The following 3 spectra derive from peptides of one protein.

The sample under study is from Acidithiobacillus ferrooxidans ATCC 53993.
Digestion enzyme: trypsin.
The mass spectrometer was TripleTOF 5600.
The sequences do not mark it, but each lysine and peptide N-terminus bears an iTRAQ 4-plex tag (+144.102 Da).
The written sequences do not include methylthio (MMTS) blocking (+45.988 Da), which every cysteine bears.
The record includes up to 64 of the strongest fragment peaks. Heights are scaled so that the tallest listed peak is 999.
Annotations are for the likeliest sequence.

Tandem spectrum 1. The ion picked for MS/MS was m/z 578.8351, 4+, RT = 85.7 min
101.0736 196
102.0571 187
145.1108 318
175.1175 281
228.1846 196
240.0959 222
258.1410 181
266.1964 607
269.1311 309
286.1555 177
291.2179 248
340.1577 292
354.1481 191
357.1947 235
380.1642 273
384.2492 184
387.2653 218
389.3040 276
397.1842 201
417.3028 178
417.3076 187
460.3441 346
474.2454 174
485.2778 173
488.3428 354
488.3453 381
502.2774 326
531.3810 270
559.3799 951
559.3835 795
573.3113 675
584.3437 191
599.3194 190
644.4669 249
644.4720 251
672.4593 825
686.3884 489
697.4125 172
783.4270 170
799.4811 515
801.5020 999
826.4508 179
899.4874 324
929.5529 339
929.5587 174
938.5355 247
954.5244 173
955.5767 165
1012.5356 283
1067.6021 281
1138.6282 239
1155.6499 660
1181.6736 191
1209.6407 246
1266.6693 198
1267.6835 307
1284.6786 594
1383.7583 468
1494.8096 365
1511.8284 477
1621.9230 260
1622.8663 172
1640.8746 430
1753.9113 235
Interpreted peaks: 175.1175: y1 | 286.1555: y2-NH3 | 389.3040: a1 | 417.3076: b1 | 460.3441: a2 | 488.3428: b2 | 502.2774: y4 | 531.3810: a3 | 559.3799: b3 | 573.3113: y5 | 644.4669: a4 | 672.4593: b4 | 686.3884: y6 | 799.4811: y7 | 801.5020: b5 | 929.5587: b6 | 938.5355: y8-NH3 | 955.5767: y8 | 1067.6021: y9-NH3 | 1138.6282: y10-NH3 | 1155.6499: y10 | 1266.6693: y11-H2O | 1267.6835: y11-NH3 | 1284.6786: y11 | 1383.7583: y12 | 1494.8096: y13-NH3 | 1511.8284: y13 | 1622.8663: y14-H2O | 1640.8746: y14
Suggested sequence: KAALEQVEAERLLAAQQR
Confidence: 99%

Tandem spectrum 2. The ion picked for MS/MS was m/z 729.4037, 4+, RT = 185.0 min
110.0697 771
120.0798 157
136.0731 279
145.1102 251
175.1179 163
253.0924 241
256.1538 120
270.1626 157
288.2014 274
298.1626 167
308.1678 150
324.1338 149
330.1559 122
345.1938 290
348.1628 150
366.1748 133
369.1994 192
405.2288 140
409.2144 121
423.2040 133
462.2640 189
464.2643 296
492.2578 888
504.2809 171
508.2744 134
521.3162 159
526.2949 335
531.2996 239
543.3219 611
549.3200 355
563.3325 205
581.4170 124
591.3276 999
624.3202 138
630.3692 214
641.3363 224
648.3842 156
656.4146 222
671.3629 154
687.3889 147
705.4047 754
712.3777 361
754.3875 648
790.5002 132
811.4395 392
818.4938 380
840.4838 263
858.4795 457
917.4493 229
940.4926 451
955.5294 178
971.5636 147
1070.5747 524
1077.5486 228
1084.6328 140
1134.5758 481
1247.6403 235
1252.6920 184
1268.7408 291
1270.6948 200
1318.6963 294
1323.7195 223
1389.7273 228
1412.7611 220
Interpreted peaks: 110.0697: imm(H) | 120.0798: imm(F) | 145.1102: intact tag | 175.1179: y1 | 253.0924: int(HD) | 288.2014: y2 | 366.1748: int(LHD) | 504.2809: y4 | 531.2996: b4-H2O | 549.3200: b4 | 624.3202: y11++ | 630.3692: b5-H2O | 641.3363: y5 | 648.3842: b5 | 671.3629: b12++ | 687.3889: b6-H2O | 705.4047: b6 | 712.3777: y6 | 790.5002: a7 | 811.4395: y7 | 818.4938: b7 | 940.4926: y8 | 955.5294: b8 | 1070.5747: b9 | 1077.5486: y9 | 1134.5758: y10 | 1247.6403: y11 | 1252.6920: b11-H2O | 1270.6948: b11 | 1318.6963: y12 | 1323.7195: b12-H2O | 1389.7273: y13 | 1412.7611: b13
Suggested sequence: LFGSVGLHDISAALAALGHEVAHSEIR
Confidence: 99%

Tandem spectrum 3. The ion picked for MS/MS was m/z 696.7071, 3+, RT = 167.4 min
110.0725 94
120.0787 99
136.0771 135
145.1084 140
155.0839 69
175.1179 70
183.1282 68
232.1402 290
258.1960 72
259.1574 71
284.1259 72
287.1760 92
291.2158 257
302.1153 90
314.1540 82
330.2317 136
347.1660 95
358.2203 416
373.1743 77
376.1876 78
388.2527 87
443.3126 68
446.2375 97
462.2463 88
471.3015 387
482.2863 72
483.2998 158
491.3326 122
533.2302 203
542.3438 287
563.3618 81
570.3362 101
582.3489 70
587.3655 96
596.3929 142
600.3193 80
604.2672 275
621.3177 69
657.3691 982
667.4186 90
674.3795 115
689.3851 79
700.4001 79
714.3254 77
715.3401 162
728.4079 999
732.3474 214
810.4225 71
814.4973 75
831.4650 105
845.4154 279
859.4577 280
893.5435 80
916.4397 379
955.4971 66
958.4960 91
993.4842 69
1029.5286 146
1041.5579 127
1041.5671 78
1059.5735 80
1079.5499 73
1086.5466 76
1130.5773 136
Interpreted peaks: 145.1084: intact tag | 175.1179: y1 | 232.1402: y2 | 330.2317: a3 | 347.1660: y3 | 358.2203: b3 | 471.3015: b4 | 533.2302: y5 | 542.3438: b5 | 604.2672: y6 | 657.3691: b6 | 714.3254: y7-H2O | 728.4079: b7 | 845.4154: y8 | 859.4577: b8 | 916.4397: y9 | 958.4960: b9 | 1029.5286: y10 | 1041.5579: b10-H2O | 1059.5735: b10 | 1130.5773: y11
Suggested sequence: AAALADAMVTIALQAGEDGR
Confidence: 99%

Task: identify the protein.
Large ribosomal subunit protein bL9 (rplI, B5EP97).

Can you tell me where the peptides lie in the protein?
KAALEQVEAERLLAAQQR (51-68), AAALADAMVTIALQAGEDGR (69-88), LFGSVGLHDISAALAALGHEVAHSEIR (89-115).

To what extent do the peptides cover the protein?
The coverage comes to 65 of 148 residues, or 44%.